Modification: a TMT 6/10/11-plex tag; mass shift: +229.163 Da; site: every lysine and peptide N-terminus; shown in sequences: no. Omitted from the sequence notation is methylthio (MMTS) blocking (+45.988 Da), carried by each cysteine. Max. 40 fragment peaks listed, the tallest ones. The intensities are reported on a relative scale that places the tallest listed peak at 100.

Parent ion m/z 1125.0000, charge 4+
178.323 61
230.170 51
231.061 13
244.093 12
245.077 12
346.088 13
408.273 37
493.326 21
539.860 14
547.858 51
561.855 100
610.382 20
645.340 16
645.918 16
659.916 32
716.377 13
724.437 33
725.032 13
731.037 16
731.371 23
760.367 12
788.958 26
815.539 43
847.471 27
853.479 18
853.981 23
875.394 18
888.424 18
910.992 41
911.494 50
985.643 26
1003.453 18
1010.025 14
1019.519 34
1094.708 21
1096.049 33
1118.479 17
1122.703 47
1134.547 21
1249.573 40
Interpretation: LKDLGHPVEEEDES(ph)GDQEDDDDEIDDGDKDQDI [fairly high]
Mods: phosphorylation on S14
Chemical formula: C173[13C]12H286N42[15N]3O82P
Mass error: +1.4 ppm
Backbone bonds with an ion: 13 of 32
Protein match: General vesicular transport factor p115 (Uso1, Q9Z1Z0)
Stretches of unproven order: L1-D3, L4-G5, E13-I24, G27-D28, K29-I33
Assigned peaks:
847.471: y5
1019.519: y7
1134.547: y8
1249.573: y9
815.539: b3
408.273: b3++
985.643: b5
493.326: b5++
1122.703: b6
561.855: b6++
610.382: b7++
659.916: b8++
724.437: b9++
788.958: b10++
853.479: b11++
910.992: b12++
1010.025: b14-H3PO4++
1096.049: b16-H3PO4++
1094.708: a6
231.061: internal DD
244.093: internal DQ
245.077: internal ED
346.088: internal DDD
645.340: internal DGDK
716.377: internal DKDQ
230.170: intact tag
853.981: b11++ isotope
911.494: b12++ isotope

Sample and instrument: Sample origin: Mus musculus. Recorded for this sample: strain: C57BL/6J; material: quadriceps muscle; extract: TiO2 phosphopeptide enrichment (acetyl-lysine flow-through); sex: male; mixed groups: young, aged, aged + Corylin, pooled reference. Proteins were proteolysed with trypsin. The peptides were measured on Orbitrap Fusion Lumos.